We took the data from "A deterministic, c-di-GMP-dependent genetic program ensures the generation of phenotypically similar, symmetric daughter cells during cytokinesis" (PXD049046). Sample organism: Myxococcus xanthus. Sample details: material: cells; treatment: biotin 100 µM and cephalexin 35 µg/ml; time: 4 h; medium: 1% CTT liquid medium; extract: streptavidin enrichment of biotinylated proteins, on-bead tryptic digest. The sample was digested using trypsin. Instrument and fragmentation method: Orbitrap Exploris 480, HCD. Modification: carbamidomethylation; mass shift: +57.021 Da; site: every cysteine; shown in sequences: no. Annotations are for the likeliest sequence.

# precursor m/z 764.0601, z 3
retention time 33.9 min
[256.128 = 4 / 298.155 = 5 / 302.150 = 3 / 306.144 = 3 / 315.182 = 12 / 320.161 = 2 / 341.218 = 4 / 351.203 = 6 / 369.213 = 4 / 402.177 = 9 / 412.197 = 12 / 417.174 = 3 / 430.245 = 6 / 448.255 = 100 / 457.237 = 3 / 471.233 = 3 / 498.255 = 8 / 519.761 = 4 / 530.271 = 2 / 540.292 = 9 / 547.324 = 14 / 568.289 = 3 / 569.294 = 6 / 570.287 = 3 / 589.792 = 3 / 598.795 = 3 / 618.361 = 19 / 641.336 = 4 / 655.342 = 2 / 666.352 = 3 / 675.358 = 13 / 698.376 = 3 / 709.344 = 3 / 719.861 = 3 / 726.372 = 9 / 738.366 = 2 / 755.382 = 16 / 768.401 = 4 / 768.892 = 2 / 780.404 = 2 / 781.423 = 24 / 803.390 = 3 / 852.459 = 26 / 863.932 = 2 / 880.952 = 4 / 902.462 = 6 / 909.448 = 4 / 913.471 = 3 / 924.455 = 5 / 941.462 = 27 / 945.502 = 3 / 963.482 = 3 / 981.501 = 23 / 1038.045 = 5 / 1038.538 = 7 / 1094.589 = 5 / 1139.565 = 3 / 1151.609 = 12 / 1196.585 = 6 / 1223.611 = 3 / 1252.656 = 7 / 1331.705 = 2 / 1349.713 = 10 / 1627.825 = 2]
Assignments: y3 +FGK at 351.203 | y4 +P at 448.255 | y5 +V at 547.324 | y6 +A at 618.361 | y7 +Y at 781.423 | y8 +A at 852.459 | y9 +E at 981.501 | y10 +L at 1094.589 | y11 +G at 1151.609 | y12 +T at 1252.656 | y13 +P at 1349.713 | y13 2+ at 675.358 | y14 2+ +W at 768.401 | y16 2+ +PQ at 880.952 | y18 2+ +WK at 1038.045 | b3 +SQW at 402.177 | b4 +K at 530.271 | b6 +PQ at 755.382 | b7 +W at 941.462 | b7 2+ at 471.233 | b8 2+ +P at 519.761 | b9 +T at 1139.565 | b9 2+ at 570.287 | b10 +G at 1196.585 | b10 2+ at 598.795 | b11 2+ +L at 655.342 | b12 2+ +E at 719.861 | y4-H2O at 430.245 | y13-H2O at 1331.705 | y13-H2O 2+ at 666.352 | b10-H2O 2+ at 589.792 | a7 at 913.471 | internal PTG at 256.128 | internal PFG at 302.150 | internal AYA at 306.144 | internal WK at 315.182 | internal PTGL at 369.213 | internal PQW at 412.197 | internal PTGLE at 498.255 | internal QWKP at 540.292 | internal PTGLEA at 569.294 | y18 2+ isotope at 1038.538
Suggested sequence: SQWKPQWPTGLEAYAVPFGK (0.99)
Mods: none; Molecular formula: C110H156N26O28; Error: +0.1 ppm; Intensity explained: 85%; Protein: Branched-chain keto acid dehydrogenase E1 beta subunit (Q50851); Location: 199-218; Taxon: Myxococcus xanthus; Measured neutral mass: 2289.158 Da